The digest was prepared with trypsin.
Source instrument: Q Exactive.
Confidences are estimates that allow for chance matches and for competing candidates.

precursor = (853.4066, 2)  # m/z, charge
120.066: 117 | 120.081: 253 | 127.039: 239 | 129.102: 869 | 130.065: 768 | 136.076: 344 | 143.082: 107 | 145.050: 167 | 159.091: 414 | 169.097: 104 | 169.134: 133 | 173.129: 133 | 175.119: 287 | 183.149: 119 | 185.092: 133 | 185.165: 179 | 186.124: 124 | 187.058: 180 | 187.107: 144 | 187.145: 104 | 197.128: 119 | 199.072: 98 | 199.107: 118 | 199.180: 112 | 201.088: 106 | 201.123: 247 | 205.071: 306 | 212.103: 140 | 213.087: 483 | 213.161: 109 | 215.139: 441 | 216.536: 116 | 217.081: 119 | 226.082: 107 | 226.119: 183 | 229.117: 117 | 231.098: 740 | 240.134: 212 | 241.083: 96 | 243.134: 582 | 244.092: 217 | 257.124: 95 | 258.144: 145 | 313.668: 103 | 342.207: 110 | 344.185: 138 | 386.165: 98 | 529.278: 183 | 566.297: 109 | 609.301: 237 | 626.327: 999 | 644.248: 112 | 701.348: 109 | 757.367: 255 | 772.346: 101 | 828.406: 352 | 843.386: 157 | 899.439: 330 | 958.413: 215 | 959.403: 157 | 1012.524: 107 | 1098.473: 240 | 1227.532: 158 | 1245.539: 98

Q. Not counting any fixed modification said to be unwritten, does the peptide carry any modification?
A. Nope.

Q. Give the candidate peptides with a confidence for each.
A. AANEEEKADWTVIET
Reliability: good

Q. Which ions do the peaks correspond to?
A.
120.07,y1
143.08,b2
159.09,imm. W
231.10,y2-H2O
257.12,b3
344.19,y3-H2O
386.17,b4
644.25,b6
772.35,b7
843.39,b8
958.41,b9
1227.53,b11-H2O
1245.54,b11

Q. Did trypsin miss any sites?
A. Cleavage did not occur after K7; the total is 1.